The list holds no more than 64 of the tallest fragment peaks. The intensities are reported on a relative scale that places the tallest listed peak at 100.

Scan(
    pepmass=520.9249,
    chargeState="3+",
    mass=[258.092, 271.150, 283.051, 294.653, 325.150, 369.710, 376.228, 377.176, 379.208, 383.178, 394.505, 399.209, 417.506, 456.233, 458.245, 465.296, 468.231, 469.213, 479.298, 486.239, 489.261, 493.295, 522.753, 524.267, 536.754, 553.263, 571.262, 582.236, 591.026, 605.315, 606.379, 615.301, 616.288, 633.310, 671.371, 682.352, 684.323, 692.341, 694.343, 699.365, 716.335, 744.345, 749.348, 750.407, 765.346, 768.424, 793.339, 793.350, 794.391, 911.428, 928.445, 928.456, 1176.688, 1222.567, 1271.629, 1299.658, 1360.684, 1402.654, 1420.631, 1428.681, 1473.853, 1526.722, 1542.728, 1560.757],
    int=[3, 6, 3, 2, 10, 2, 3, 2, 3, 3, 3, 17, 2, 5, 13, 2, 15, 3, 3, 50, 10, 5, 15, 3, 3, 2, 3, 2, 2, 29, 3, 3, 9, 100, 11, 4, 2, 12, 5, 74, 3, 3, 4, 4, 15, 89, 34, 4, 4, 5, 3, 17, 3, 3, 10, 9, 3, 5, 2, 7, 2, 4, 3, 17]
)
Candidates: {"RNQSFC[Carbamidomethyl]PT[Dehydrated]VNLDK": "high"}
PTMs: carbamidomethylation on C6 and dehydration on T8
Chemical formula: C66H105N21O21S
Monoisotopic mass: 1559.7515 Da
Precursor error: +0.9 ppm
Matched intensity: 65%
Backbone bonds with an ion: 7 of 12
Source protein: Large ribosomal subunit protein uL15 (Rpl27a, P14115)
Protein positions: 65-77
Species: Mus musculus
Precursor neutral mass: 1559.753 Da
Ion assignments: 258.092 = int(C[Carbamidomethyl]P); 271.150 = b(2); 399.209 = b(3); 458.245 = a(4); 468.231 = b(4)-18; 469.213 = b(4)-17; 486.239 = b(4); 489.261 = y(4); 536.754 = b(9)^2; 605.315 = a(5); 615.301 = b(5)-18; 616.288 = b(5)-17; 633.310 = b(5); 671.371 = y(6); 750.407 = y(7)-18; 765.346 = a(6); 768.424 = y(7); 793.339 = b(6); 911.428 = y(8)-17; 928.456 = y(8); 1560.757 = prec

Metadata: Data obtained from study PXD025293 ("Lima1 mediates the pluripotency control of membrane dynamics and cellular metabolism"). Sample origin: Mus musculus. Sample conditions: treatment: proximity-dependent biotinylation of Lima1 interactors; extract: anti-biotin antibody enrichment of biotinylated peptides. Digestion: trypsin. Instrument = timsTOF Pro. Fragments with a clear isotope pattern were recalculated as singly charged ions.